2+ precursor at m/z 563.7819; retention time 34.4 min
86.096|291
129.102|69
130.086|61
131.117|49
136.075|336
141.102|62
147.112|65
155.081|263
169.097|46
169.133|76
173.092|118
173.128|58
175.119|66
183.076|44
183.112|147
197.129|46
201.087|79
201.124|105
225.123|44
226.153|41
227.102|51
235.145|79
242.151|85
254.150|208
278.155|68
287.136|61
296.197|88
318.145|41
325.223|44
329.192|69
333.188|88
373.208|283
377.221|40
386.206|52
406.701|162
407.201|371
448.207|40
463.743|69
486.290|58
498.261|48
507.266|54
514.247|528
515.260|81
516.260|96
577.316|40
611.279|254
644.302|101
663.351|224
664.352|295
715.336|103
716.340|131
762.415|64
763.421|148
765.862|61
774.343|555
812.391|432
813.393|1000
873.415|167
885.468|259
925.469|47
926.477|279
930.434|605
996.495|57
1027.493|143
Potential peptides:
#1 VPGVYYDSAR (0.99)
Modifications: none; Chemical formula: C51H75N13O16; Calculated monoisotopic mass: 1125.5455 Da; Error: +3.3 ppm; Explained intensity: 32%; Bonds covered: 7 of 9; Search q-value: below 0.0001; From protein: AP2 domain transcription factor AP2IX-8 (AP2IX8, S8EVH8); Stretches of unproven order: Y6-D7, S8-A9
Assignments: 136.075 immonium Y, 169.133 a2, 175.119 y1, 197.129 b2, 226.153 a3, 254.150 b3, 333.188 y3, 514.247 y9^2+, 611.279 y5, 774.343 y6, 873.415 y7, 930.434 y8, 1027.493 y9

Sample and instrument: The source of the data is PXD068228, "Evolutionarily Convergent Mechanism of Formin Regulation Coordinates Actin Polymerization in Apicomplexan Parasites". The sample analysed here came from Toxoplasma gondii ME49. Enzyme: trypsin. Spectrometer: Orbitrap Eclipse.